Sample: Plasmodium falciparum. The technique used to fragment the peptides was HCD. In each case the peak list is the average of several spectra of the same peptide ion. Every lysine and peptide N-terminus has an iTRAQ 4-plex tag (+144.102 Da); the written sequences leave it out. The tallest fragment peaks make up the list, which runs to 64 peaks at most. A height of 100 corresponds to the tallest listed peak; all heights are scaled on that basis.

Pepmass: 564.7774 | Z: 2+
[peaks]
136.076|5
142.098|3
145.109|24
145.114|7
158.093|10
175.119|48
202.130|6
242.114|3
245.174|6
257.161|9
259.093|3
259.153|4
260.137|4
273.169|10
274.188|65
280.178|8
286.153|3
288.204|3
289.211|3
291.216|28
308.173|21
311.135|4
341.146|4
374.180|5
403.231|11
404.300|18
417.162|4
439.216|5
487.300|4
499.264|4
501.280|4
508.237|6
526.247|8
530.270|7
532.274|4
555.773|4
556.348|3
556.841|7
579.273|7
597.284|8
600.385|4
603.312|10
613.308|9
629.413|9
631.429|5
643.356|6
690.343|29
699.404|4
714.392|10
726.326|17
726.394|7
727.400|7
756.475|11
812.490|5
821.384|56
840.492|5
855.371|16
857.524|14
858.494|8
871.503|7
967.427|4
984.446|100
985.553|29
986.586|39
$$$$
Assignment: YMSAEEVR
Chance of being right: 99%
Modifications: only the fixed ones
Formula: C45[13C]3H77N12[15N]O16S
Calculated mass: 1127.5403 Da
Explained intensity: 47%
Identified fragments: 136.076 = Imm-Y | 145.109 = whole tag | 158.093 = y1-NH3 | 175.119 = y1 | 257.161 = y2-NH3 | 259.093 = internal-EE | 274.188 = y2 | 280.178 = a1 | 308.173 = b1 | 403.231 = y3 | 417.162 = internal-SAEE | 439.216 = b2 | 508.237 = b3-H2O | 526.247 = b3 | 532.274 = y4 | 555.773 = p-H2O²⁺ | 579.273 = b4-H2O | 597.284 = b4 | 603.312 = y5 | 690.343 = y6 | 726.326 = b5 | 821.384 = y7 | 855.371 = b6